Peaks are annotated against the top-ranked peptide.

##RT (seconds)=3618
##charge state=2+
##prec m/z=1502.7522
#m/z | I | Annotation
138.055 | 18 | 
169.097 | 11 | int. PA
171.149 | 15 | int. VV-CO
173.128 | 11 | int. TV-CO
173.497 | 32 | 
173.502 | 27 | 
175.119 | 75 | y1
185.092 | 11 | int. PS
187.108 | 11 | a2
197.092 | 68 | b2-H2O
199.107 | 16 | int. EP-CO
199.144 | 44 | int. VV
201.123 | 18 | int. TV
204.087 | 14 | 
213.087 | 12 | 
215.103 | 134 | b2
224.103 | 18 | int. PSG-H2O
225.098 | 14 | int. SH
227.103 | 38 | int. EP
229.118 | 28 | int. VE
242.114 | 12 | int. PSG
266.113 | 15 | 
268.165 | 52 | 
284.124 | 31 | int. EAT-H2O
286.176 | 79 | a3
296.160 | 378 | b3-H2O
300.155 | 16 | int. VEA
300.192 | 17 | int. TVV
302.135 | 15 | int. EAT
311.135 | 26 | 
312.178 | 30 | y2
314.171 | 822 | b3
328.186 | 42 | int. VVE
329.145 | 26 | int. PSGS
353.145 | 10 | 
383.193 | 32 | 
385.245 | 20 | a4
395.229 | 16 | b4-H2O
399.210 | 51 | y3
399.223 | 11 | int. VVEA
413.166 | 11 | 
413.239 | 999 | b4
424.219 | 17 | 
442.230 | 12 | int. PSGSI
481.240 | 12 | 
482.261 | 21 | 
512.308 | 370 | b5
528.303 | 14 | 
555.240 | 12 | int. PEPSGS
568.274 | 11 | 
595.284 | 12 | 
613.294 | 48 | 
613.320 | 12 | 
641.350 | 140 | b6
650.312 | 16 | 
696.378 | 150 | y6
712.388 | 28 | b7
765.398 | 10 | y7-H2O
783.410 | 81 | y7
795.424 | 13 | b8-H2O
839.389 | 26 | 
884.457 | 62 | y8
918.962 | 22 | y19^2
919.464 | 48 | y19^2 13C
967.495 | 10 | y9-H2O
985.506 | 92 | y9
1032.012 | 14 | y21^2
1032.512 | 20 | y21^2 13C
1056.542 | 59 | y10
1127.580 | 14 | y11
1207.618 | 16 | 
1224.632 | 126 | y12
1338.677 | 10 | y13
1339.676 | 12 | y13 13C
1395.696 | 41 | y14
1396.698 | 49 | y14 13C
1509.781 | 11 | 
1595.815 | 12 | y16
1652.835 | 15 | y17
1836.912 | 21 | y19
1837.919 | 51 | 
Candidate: [+42.0106]-ATVVVEATEPEPSGSIGNPAATTSPSLSHR
Est. probability: 99%
Modified residues: acetylation on the N-terminus
Molecular formula: C127H206N36O48
Explained intensity: 90%
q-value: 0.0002
Protein: Microtubule-associated protein 1B (Map1b, P15205)
Residues the ladder does not order: A1-T2, T8-E9, P10-E11, P12-S13, S15-I16, P25-L27

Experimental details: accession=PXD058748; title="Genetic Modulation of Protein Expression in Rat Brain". organism=Rattus norvegicus. Sample details: material: whole brain. Protease used: trypsin. MS/MS on Orbitrap Fusion, fragmentation by HCD.